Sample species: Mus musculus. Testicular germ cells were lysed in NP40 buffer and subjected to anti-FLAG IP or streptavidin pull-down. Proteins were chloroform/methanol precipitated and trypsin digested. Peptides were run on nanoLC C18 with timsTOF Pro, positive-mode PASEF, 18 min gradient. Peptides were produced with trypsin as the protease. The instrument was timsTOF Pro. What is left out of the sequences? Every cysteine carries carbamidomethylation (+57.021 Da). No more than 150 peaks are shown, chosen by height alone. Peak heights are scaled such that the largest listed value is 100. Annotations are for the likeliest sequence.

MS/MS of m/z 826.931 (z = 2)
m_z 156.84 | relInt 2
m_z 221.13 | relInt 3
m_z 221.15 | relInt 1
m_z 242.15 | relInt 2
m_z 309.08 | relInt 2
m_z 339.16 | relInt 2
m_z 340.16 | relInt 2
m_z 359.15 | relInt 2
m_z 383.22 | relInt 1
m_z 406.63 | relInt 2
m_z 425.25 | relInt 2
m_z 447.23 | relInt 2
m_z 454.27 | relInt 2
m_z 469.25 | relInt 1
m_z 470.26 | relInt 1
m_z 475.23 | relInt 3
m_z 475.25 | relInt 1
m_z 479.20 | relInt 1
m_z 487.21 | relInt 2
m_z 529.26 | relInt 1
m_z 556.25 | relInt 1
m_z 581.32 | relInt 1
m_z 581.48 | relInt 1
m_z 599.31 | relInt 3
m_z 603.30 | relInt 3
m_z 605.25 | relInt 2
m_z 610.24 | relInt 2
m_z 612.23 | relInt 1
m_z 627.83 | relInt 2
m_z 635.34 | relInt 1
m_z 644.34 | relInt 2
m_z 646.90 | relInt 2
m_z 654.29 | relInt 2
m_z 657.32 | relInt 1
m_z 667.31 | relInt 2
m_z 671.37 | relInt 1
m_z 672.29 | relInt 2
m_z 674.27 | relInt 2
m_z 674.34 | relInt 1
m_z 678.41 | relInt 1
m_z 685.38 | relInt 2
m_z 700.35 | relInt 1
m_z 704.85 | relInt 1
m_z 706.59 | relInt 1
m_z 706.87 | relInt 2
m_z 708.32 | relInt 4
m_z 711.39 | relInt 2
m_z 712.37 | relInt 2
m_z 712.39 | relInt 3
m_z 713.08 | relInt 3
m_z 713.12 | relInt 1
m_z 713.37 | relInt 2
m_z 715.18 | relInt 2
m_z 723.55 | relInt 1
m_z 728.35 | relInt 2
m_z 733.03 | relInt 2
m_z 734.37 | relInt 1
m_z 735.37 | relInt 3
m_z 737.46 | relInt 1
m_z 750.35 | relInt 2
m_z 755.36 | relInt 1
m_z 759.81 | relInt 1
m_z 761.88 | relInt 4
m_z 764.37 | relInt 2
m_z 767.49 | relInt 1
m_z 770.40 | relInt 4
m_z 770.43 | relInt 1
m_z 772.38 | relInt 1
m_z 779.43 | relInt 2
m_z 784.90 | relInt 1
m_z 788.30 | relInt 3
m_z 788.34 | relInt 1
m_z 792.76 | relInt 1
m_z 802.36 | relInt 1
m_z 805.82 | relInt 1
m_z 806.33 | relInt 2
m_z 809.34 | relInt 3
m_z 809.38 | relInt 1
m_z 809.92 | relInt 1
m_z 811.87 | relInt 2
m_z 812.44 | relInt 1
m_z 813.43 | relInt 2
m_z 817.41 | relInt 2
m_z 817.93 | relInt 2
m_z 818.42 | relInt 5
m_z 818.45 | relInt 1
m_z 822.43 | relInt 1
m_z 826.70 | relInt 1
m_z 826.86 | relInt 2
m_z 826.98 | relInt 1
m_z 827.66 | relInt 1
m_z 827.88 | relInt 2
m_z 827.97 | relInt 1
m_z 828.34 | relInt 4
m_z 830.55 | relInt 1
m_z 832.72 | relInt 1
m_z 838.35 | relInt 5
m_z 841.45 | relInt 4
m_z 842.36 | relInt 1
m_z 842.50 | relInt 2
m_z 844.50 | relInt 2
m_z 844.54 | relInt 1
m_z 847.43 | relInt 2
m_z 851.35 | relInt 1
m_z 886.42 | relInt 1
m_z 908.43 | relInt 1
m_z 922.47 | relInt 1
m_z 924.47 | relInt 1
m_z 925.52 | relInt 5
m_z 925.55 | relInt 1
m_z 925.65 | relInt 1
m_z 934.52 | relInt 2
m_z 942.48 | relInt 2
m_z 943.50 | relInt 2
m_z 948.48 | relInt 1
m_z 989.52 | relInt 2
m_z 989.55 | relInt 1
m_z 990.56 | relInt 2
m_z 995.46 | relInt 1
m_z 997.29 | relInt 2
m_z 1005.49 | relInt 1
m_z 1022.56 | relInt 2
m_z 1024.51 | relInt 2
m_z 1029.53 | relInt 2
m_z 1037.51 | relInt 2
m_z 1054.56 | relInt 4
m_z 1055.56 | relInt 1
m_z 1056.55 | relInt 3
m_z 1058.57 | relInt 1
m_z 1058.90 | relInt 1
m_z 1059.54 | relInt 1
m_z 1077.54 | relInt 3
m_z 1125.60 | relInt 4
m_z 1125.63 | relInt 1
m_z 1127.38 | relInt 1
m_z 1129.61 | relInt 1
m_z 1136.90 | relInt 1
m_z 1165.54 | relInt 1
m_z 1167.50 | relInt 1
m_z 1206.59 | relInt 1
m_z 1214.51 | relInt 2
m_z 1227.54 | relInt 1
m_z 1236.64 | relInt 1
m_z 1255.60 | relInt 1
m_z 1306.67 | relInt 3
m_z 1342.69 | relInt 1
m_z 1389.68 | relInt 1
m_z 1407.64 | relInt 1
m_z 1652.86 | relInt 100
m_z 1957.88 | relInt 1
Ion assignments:
1652.86,precursor
818.42,precursor-NH3²⁺
925.52,y8
1054.56,y9
1125.60,y10
770.40,y14²⁺
841.45,b8
761.88,y14-NH3²⁺
599.31,b6
728.35,b7
242.15,b2
1029.53,b10
817.93,precursor-H2O²⁺
711.39,y6
942.48,b9
812.44,y7
1055.56,y9 13C
1236.64,y11-NH3
924.47,b9-H2O
383.22,y3
Candidate: LQASQAEITSLQHAR
Confidence: secure, 99%
Competing matches: -
Backbone bonds with an ion: 9 of 14 | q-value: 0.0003 | Protein match: Golgin subfamily A member 3 (Golga3, P55937) | Residues: 557-571 | Precursor neutral mass: 1651.847 Da | Residues the ladder does not order: A3-Q5, L11-Q12, H13-R15